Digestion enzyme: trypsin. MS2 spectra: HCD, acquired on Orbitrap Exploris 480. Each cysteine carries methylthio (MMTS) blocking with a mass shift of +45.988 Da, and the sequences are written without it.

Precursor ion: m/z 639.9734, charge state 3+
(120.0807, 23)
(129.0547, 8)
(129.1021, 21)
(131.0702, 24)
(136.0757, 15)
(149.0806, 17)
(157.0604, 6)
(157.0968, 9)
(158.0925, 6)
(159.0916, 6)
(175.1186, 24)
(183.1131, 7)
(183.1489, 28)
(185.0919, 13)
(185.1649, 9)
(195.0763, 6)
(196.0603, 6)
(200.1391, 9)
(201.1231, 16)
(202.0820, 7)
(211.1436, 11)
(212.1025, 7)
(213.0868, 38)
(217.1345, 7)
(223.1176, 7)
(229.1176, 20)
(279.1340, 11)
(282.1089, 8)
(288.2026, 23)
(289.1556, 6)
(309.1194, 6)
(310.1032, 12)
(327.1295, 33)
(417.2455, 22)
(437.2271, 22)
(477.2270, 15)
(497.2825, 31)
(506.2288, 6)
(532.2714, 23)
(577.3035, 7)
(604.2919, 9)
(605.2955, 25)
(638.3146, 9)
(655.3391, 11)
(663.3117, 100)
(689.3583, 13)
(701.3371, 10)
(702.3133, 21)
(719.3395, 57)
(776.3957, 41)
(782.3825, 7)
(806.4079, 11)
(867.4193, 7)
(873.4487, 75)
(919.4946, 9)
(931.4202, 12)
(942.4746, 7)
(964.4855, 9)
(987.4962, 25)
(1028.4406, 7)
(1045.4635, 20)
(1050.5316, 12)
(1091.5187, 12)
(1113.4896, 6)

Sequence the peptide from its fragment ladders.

With a charge of 3+, the precursor at m/z 639.9734 amounts to 1916.898 Da as a neutral molecule.

Here is the y series, read from the C-terminus and starting from water plus a proton (19.018):
y1 175.1186: +156.1008 = R
y2 288.2026: +113.0840 = L/I
y3 417.2455: +129.0429 = E
y4 532.2714: +115.0259 = D
y5 663.3117: +131.0403 = M
y6 776.3957: +113.0840 = L/I
y7 873.4487: +97.0530 = P
y8 987.4962: +114.0475 = N
Subtracting the last y ion from MH+: 930.41 = an unresolved gap

We read the b series from the N-terminus, starting from a proton (1.007):
b(n) 506.2288: +505.2215 = an unresolved gap
b(n) 605.2955: +99.0667 = V
b(n) 719.3395: +114.0440 = N
b(n) 931.4202: +212.0807 = a gap, perhaps D + P
b(n) 1045.4635: +114.0433 = N

Reading, N- to C-terminus: (505.2215 Da)VN(212.0807 Da)NPLMDELR (unresolved stretches are given as masses). Each L may be isoleucine.

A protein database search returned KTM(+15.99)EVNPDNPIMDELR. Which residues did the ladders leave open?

Gap 505.2215 -> KTM(+15.99)E (505.221)
Gap 212.0807 -> PD (212.080)
Peptide mass: 1916.897 Da (calculated).

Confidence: 0.99
Peak identities: 158.09 (y1-NH3); 175.12 (y1); 183.15 (int PI-CO); 185.09 (int PD-CO); 201.12 (int EV-CO); 211.14 (int PI); 212.10 (int NP); 213.09 (int PD); 229.12 (int EV); 288.20 (y2); 327.13 (int NPD); 417.25 (y3); 437.23 (y7²⁺); 506.23 (b4); 532.27 (y4); 577.30 (a5); 605.30 (b5); 655.34 (b6-CH4SO); 663.31 (y5); 702.31 (b6-NH3); 719.34 (b6); 776.40 (y6); 867.42 (b8-CH4SO); 873.45 (y7); 931.42 (b8); 987.50 (y8); 1028.44 (b9-NH3); 1045.46 (b9)